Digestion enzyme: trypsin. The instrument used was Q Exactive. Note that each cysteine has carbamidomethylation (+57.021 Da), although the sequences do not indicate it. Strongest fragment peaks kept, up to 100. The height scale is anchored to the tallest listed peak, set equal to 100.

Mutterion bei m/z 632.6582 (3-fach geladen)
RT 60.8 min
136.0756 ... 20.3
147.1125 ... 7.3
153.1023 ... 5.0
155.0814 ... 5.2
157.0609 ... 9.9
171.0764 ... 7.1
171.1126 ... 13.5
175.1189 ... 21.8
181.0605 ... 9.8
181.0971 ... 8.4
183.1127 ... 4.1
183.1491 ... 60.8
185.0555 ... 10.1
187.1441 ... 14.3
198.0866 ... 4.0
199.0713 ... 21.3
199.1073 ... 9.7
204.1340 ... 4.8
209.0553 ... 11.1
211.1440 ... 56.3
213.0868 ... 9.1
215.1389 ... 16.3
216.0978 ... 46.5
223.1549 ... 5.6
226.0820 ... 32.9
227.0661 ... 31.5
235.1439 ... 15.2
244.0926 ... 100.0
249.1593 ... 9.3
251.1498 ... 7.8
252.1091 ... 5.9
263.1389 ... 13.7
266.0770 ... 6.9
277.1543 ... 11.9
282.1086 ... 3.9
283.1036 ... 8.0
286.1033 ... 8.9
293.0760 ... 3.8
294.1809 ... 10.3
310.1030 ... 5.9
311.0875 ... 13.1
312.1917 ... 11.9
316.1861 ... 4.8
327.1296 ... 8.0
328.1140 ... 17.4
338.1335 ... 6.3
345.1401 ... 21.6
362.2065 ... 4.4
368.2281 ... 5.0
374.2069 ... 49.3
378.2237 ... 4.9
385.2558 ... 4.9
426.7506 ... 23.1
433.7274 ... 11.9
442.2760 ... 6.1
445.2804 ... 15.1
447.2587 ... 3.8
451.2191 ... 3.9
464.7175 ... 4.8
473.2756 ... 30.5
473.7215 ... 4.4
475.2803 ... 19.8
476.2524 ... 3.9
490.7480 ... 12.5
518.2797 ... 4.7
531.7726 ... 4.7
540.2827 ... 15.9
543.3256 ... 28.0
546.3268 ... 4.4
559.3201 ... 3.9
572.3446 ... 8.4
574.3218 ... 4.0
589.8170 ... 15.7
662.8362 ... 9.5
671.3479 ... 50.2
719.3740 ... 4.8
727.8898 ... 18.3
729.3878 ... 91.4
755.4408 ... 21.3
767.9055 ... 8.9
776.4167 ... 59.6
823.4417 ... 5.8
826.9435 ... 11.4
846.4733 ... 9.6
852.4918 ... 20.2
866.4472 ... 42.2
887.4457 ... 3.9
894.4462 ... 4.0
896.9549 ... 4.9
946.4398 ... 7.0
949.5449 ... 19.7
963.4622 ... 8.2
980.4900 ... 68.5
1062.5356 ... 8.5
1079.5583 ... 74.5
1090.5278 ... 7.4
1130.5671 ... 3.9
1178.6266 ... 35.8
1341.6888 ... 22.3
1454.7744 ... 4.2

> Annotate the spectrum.
y1 175.1189
y3 385.2558
y4 442.2760
y5 543.3256
y7 729.3878
y8 866.4472
y8++ 433.7274
y9 980.4900
y9++ 490.7480
y10 1079.5583
y10++ 540.2827
y11 1178.6266
y11++ 589.8170
y12 1341.6888
y12++ 671.3479
y13 1454.7744
y13++ 727.8898
y14++ 776.4167
y15++ 826.9435
b2 244.0926
b3 345.1401
y3-NH3 368.2281
y9-NH3 963.4622
y10-NH3 1062.5356
y10-NH3++ 531.7726
y12-NH3++ 662.8362
y13-NH3++ 719.3740
y14-NH3++ 767.9055
b2-H2O 226.0820
b2-NH3 227.0661
b3-H2O 327.1296
b3-NH3 328.1140
a2 216.0978
int. GP 155.0814
int. TP-CO 171.1126
int. TP-H2O 181.0971
int. PL-CO 183.1491
int. TP 199.1073
int. PL 211.1440
int. YV-CO 235.1439
int. LY-CO 249.1593
int. NH 252.1091
int. YV 263.1389
int. LY 277.1543
int. TPL-H2O 294.1809
int. TPL 312.1917
int. YVV 362.2065
int. PLY 374.2069
int. PLYV 473.2756
int. YVVN 476.2524
int. PLYVV 572.3446
imm. Y 136.0756

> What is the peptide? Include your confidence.
NETPLYVVNHGETGPIR (99%)

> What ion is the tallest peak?
You are looking at b2 at m/z 244.0926, which corresponds to the first 2 residues (NE), charge 1+.